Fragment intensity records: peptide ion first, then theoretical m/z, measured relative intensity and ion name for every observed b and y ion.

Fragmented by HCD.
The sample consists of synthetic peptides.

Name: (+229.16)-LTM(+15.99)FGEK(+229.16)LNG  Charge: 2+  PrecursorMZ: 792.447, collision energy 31
343.254 | 100 b1
444.302 | 42 b2
591.337 | 15 b3
641.367 | 35 b7++
660.424 | 41 y4
697.910 | 48 b8++
754.931 | 46 b9++
789.467 | 10 y5
846.488 | 39 y6
924.470 | 13 b6
993.557 | 34 y7
1140.592 | 8 y8
1241.640 | 25 y9

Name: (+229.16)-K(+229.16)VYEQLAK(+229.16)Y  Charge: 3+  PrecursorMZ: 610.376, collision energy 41
182.081 | 4 y1
294.218 | 16 b1++
343.752 | 17 b2++
425.284 | 19 b3++
489.805 | 37 b4++
539.339 | 29 y2
553.834 | 61 b5++
587.428 | 18 b1
610.376 | 100 y3
645.895 | 11 b7++
686.497 | 9 b2
723.460 | 22 y4
849.560 | 7 b3
851.519 | 12 y5
978.602 | 18 b4
980.561 | 12 y6
1106.661 | 19 b5
1143.625 | 9 y7
1219.745 | 8 b6
1242.693 | 5 y8
1290.782 | 7 b7

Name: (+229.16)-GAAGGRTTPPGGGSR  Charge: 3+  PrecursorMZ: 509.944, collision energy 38
175.119 | 42 y1
265.638 | 18 y6++
287.192 | 7 b1
314.164 | 69 y7++
350.209 | 55 b6++
358.229 | 7 b2
400.732 | 7 b7++
433.215 | 9 y5
451.256 | 46 b8++
486.287 | 9 b4
530.268 | 70 y6
543.309 | 16 b5
576.820 | 15 b11++
585.802 | 13 y13++
605.331 | 22 b12++
621.321 | 6 y14++
627.321 | 100 y7
633.841 | 43 b13++
677.357 | 45 b14++
728.369 | 24 y8
829.416 | 37 y9

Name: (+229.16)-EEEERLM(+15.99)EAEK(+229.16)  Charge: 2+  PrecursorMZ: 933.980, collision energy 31
359.213 | 19 b1
376.276 | 100 y1
488.255 | 22 b2
505.318 | 18 y2
561.313 | 38 y7++
576.355 | 69 y3
617.298 | 38 b3
625.834 | 53 y8++
646.306 | 5 b8++
690.356 | 32 y9++
705.398 | 18 y4
746.341 | 51 b4
754.877 | 77 y10++
852.433 | 7 y5
965.518 | 12 y6
1015.526 | 12 b6
1121.619 | 13 y7
1250.661 | 8 y8
1291.604 | 31 b8
1362.641 | 8 b9
1491.683 | 30 b10

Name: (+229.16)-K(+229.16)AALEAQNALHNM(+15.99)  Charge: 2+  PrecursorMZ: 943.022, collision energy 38
166.053 | 25 y1
280.096 | 16 y2
417.155 | 34 y3
521.837 | 18 b6++
530.239 | 5 y4
585.866 | 45 b7++
587.428 | 24 b1
601.276 | 4 y5
642.887 | 100 b8++
658.465 | 16 b2
678.406 | 95 b9++
729.502 | 16 b3
734.948 | 21 b10++
803.477 | 13 b11++
842.586 | 13 b4
860.499 | 12 b12++
971.629 | 22 b5
1042.666 | 13 b6
1170.725 | 13 b7
1284.768 | 28 b8
1355.805 | 27 b9
1468.889 | 19 b10

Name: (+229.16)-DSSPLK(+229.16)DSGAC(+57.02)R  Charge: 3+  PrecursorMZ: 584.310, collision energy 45
175.119 | 87 y1
335.150 | 7 y2
345.197 | 38 b1
432.229 | 28 b2
463.208 | 9 y4
519.261 | 43 b3
543.832 | 7 b6++
550.240 | 100 y5
601.345 | 17 b7++
616.835 | 7 y9++
644.861 | 5 b8++
665.267 | 14 y6
673.372 | 16 b9++
703.867 | 5 y11++
729.398 | 12 b5

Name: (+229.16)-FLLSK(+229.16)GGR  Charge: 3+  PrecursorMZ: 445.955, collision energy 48
175.119 | 46 y1
232.140 | 9 y2
289.162 | 17 y3
323.714 | 2 y4++
367.230 | 4 y5++
377.239 | 100 b1
423.772 | 6 y6++
480.314 | 5 y7++
490.323 | 59 b2
524.352 | 2 b5++
552.863 | 1 b6++
603.407 | 14 b3
646.420 | 2 y4
690.439 | 10 b4
733.452 | 6 y5
846.536 | 3 y6
959.620 | 3 y7

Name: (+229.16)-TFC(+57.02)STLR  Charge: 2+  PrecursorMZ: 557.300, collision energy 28
175.119 | 100 y1
288.203 | 10 y2
331.218 | 25 b1
389.251 | 3 y3
476.283 | 4 y4
478.286 | 8 b2
636.313 | 9 y5
638.317 | 16 b3
725.349 | 15 b4
783.382 | 24 y6
826.397 | 46 b5
939.481 | 39 b6

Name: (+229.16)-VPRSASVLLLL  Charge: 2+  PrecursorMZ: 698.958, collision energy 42
132.102 | 5 y1
245.186 | 18 y2
329.239 | 21 b1
370.734 | 2 b5++
414.250 | 23 b6++
463.785 | 54 b7++
520.327 | 100 b8++
576.869 | 38 b9++
582.393 | 1 b3
633.411 | 4 b10++
827.494 | 5 b6
926.562 | 18 b7
1039.646 | 22 b8
1068.678 | 5 y10
1152.730 | 7 b9

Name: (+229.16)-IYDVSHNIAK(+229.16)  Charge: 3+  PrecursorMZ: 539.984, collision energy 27
343.254 | 2 b1
376.276 | 18 y1
406.253 | 18 y5++
447.313 | 61 y2
449.769 | 3 y6++
472.756 | 31 b6++
499.303 | 18 y7++
529.777 | 100 b7++
560.397 | 33 y3
586.319 | 36 b8++
621.345 | 19 b3
621.838 | 8 b9++
674.440 | 30 y4
720.413 | 6 b4
807.445 | 21 b5

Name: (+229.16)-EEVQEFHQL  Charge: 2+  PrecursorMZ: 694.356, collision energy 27
260.160 | 11 y2
359.213 | 2 b1
397.219 | 20 y3
488.255 | 3 b2
544.288 | 9 y4
564.780 | 58 b7++
587.324 | 4 b3
628.809 | 100 b8++
673.330 | 2 y5
715.382 | 6 b4
844.425 | 24 b5
991.493 | 32 b6
1128.552 | 11 b7

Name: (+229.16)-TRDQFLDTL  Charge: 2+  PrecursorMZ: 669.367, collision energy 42
132.102 | 21 y1
233.150 | 25 y2
331.218 | 8 b1
365.706 | 39 b4++
439.240 | 31 b5++
487.319 | 7 b2
495.782 | 21 b6++
553.296 | 100 b7++
602.346 | 32 b3
603.819 | 4 b8++
730.405 | 8 b4
877.473 | 11 b5
990.557 | 4 b6
1105.584 | 8 b7

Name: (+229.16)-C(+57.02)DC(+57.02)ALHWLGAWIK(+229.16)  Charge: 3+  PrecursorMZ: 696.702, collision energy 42
376.276 | 66 y1
390.201 | 6 b1
489.360 | 36 y2
493.723 | 31 b6++
505.228 | 22 b2
586.763 | 5 b7++
643.305 | 4 b8++
665.258 | 29 b3
671.815 | 5 b9++
675.439 | 21 y3
736.296 | 84 b4
746.476 | 8 y4
803.498 | 30 y5
849.380 | 100 b5
916.582 | 16 y6
986.439 | 9 b6
1102.661 | 4 y7